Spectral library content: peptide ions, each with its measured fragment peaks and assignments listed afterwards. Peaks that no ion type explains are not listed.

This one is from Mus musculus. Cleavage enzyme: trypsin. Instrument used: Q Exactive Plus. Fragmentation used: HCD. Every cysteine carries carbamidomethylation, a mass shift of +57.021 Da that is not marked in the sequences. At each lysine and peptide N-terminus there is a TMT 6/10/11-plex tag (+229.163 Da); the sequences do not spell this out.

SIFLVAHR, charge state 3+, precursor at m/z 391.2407
110.071 = 23 = imm. H
112.087 = 2 = imm. R-NH3
120.081 = 100 = imm. F
156.592 = 8 = y2++
157.108 = 3 = y1-H2O
158.092 = 12 = y1-NH3
175.118 = 67 = y1
181.107 = 5 = int. AH-CO
192.110 = 6 = y3++
209.102 = 21 = int. AH
230.169 = 18 = intact tag
241.644 = 4 = y4++
289.206 = 8 = a1
294.166 = 2 = y2-H2O
295.150 = 14 = y2-NH3
308.170 = 6 = int. VAH
312.177 = 17 = y2
317.201 = 56 = b1
366.187 = 10 = y3-NH3
383.213 = 72 = y3
402.290 = 31 = a2
412.274 = 8 = b2-H2O
430.285 = 98 = b2
465.254 = 4 = y4-NH3
482.281 = 57 = y4
549.358 = 22 = a3
577.353 = 84 = b3
595.365 = 17 = y5
662.442 = 6 = a4
690.436 = 21 = b4
Certainty: confident

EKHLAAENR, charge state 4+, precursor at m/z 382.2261
110.071 = 47 = imm. H
112.087 = 3 = imm. R-NH3
115.087 = 5 = int. AA-CO
143.081 = 3 = int. AA
158.092 = 6 = y1-NH3
173.092 = 2 = int. AE-CO
175.118 = 13 = y1
201.086 = 2 = int. AE
230.170 = 27 = intact tag
272.135 = 12 = y2-NH3
285.180 = 8 = b3+++
289.161 = 27 = y2
315.129 = 2 = int. AEN
322.875 = 4 = b4+++
331.217 = 2 = a1
358.738 = 53 = b2++
359.214 = 9 = b1
400.193 = 2 = y3-H2O
418.203 = 8 = y3
427.267 = 100 = b3++
472.213 = 3 = y4-NH3
483.810 = 5 = b4++
489.240 = 26 = y4
543.252 = 2 = y5-NH3
560.277 = 31 = y5
673.360 = 3 = y6
Certainty: confident

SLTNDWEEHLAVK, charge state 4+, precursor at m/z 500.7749
102.055 = 6 = imm. E
110.071 = 75 = imm. H
159.091 = 83 = imm. W
223.155 = 12 = int. HL-CO
230.076 = 5 = int. ND
230.170 = 46 = intact tag
249.097 = 20 = int. EH-H2O
251.150 = 17 = int. HL
267.108 = 17 = int. EH
274.118 = 8 = int. DW-CO
289.207 = 11 = a1
302.113 = 4 = int. DW
317.201 = 62 = b1
362.182 = 6 = int. EHL-H2O
376.275 = 92 = y1
378.140 = 24 = int. EEH-H2O
380.192 = 9 = int. EHL
396.150 = 23 = int. EEH
398.764 = 21 = y5++
402.290 = 21 = a2
412.275 = 6 = b2-H2O
430.285 = 66 = b2
463.285 = 5 = y6++
475.343 = 60 = y2
503.339 = 6 = a3
509.236 = 6 = int. EEHL
513.322 = 23 = b3-H2O
518.802 = 9 = y7-H2O++
527.807 = 9 = y7++
531.332 = 29 = b3
546.380 = 100 = y3
620.845 = 5 = y8++
627.366 = 4 = b4-H2O
645.375 = 16 = b4
659.463 = 45 = y4
662.800 = 4 = b9-NH3++
743.374 = 7 = b5-NH3
760.401 = 30 = b5
796.522 = 5 = y5
Certainty: confident

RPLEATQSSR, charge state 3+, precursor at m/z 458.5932
101.071 = 9 = imm. Q
102.055 = 9 = imm. E
112.087 = 11 = imm. R-NH3
158.092 = 14 = y1-NH3
175.118 = 29 = y1
230.169 = 100 = intact tag
349.182 = 11 = y3
363.227 = 11 = b4++
398.745 = 6 = b5++
440.265 = 16 = b6-H2O++
452.590 = 10 = p-H2O+++
460.212 = 6 = y4-NH3
477.239 = 9 = y4
513.298 = 6 = b7++
547.808 = 7 = b8-H2O++
556.813 = 7 = b8++
578.287 = 12 = y5
579.379 = 14 = b3-NH3
649.323 = 12 = y6
708.422 = 10 = b4-NH3
778.361 = 5 = y7
988.495 = 6 = y9
Certainty: confident

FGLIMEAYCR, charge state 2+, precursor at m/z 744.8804
102.056 = 5 = imm. E
104.053 = 7 = imm. M
112.087 = 6 = imm. R-NH3
120.081 = 9 = imm. F
133.043 = 13 = imm. C(cam)
136.076 = 38 = imm. Y
158.092 = 12 = y1-NH3
175.119 = 44 = y1
230.170 = 100 = intact tag
261.090 = 8 = int. ME
284.196 = 4 = int. GLI
318.123 = 27 = y2-NH3
324.101 = 5 = int. YC
332.127 = 8 = int. MEA
335.150 = 5 = y2
349.243 = 14 = a1
377.238 = 19 = b1
434.260 = 24 = b2
481.186 = 7 = y3-NH3
498.212 = 4 = y3
519.349 = 15 = a3
547.344 = 38 = b3
569.250 = 29 = y4
632.434 = 6 = a4
660.428 = 36 = b4
698.294 = 4 = y5
791.470 = 18 = b5
829.331 = 11 = y6
892.517 = 5 = a6
920.510 = 25 = b6
942.417 = 9 = y7
991.546 = 17 = b7
1055.505 = 4 = y8
1112.522 = 16 = y9
1154.611 = 5 = b8
Certainty: confident

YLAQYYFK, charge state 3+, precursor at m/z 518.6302
101.071 = 5 = imm. Q
120.081 = 14 = imm. F
136.076 = 100 = imm. Y
230.170 = 28 = intact tag
365.239 = 4 = a1
376.276 = 30 = y1
393.233 = 17 = b1
478.323 = 3 = a2
506.317 = 25 = b2
523.344 = 36 = y2
549.360 = 2 = a3
577.354 = 25 = b3
677.418 = 6 = a4
686.407 = 10 = y3
705.412 = 26 = b4
840.481 = 2 = a5
849.470 = 3 = y4
868.476 = 4 = b5
Certainty: confident